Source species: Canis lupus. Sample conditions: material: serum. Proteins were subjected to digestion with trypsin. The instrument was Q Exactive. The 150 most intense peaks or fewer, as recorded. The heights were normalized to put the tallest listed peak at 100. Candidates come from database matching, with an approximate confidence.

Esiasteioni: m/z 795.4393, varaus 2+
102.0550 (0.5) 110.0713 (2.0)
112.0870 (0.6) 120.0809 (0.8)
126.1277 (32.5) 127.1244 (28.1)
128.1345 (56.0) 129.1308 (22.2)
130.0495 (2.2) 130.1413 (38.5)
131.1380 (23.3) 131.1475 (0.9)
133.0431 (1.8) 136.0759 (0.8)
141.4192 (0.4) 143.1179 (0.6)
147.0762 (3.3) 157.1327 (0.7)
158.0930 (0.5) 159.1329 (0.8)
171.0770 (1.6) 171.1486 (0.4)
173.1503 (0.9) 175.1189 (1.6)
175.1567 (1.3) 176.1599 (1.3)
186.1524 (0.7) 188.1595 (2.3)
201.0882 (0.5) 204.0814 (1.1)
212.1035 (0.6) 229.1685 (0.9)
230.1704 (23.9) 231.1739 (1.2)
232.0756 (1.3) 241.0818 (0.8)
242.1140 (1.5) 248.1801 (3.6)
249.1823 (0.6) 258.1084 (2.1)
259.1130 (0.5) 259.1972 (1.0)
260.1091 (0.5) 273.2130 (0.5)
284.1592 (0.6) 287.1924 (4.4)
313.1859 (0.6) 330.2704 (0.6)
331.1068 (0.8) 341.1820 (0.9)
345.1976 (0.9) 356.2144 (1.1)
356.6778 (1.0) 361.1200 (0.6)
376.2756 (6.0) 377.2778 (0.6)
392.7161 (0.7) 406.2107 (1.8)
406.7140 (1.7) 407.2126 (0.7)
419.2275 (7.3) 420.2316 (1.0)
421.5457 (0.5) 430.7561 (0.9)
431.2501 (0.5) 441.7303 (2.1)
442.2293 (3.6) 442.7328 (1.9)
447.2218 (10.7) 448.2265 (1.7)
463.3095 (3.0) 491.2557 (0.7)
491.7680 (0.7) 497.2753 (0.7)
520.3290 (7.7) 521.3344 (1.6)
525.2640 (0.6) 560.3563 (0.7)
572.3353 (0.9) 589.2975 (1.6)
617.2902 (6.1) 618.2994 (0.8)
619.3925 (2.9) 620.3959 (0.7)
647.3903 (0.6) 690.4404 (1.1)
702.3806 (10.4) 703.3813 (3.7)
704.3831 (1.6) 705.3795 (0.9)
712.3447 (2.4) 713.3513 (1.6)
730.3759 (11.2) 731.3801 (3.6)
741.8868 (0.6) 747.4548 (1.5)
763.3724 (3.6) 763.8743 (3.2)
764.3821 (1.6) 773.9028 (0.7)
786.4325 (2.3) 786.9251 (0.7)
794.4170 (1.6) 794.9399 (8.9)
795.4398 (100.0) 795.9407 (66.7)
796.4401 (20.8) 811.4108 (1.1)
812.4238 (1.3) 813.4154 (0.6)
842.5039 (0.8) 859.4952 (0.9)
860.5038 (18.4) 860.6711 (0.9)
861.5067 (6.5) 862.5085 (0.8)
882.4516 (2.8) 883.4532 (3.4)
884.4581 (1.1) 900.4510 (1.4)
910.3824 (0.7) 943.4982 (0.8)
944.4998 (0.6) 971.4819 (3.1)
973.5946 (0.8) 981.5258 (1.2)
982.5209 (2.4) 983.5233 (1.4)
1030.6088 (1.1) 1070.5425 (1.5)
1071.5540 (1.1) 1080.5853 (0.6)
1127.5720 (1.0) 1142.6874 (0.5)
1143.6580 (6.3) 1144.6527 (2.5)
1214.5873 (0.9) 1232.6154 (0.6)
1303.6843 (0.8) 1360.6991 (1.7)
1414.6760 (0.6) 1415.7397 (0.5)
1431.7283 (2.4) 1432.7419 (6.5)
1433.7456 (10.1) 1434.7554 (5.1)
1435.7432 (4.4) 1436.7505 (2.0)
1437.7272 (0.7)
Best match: (tmt)-GC(cam)P(ox)GLP(ox)GAVGSK(tmt)
Confidence: 0.90
Also possible: -
Modified residues: a TMT 6/10/11-plex tag on the N-terminus, carbamidomethylation on C2, oxidation on P3, oxidation on P6 and a TMT 6/10/11-plex tag on K12 | Elemental formula: C62[13C]8H118N16[15N]2O21S | Error: -0.5 ppm | Intensity explained: 80% | Bond coverage: 11 of 11 | Protein: Ficolin 2 (FCN2, A0A8C0PRX5) | Protein positions: 48-59 | Observed mass: 1588.864 Da | Order not fixed by the main ion series: none
Fragment annotation:
126.13 reporter
127.12 reporter
128.13 reporter
129.13 reporter
130.14 reporter
131.14 reporter
131.15 reporter
133.04 C(cam) immonium
171.08 internal P(ox)G
230.17 whole tag
231.17 whole tag M+1
242.11 internal P(ox)GA
259.20 a1
284.16 internal P(ox)GL
287.19 b1
331.11 internal C(cam)P(ox)G
341.18 internal GLP(ox)G
376.28 y1
377.28 y1 M+1
419.23 a2
420.23 a2 M+1
430.76 y7(2+)
447.22 b2
448.23 b2 M+1
463.31 y2
520.33 y3
521.33 y3 M+1
525.26 internal P(ox)GLP(ox)GA
572.34 y10(2+)
589.30 a4
617.29 b4
618.30 b4 M+1
619.39 y4
620.40 y4 M+1
690.44 y5
702.38 a5
703.38 a5 M+1
704.38 a5 M+2
730.38 b5
731.38 b5 M+1
747.45 y6
786.43 precursor-H2O(2+)
795.44 precursor(2+)
795.94 precursor(2+) M+1
796.44 precursor(2+) M+2
842.50 y7-H2O
860.50 y7
861.51 y7 M+1
862.51 y7 M+2
900.45 b7
971.48 b8
973.59 y8
1030.61 y9
1070.54 b9
1071.55 b9 M+1
1127.57 b10
1143.66 y10
1144.65 y10 M+1
1303.68 y11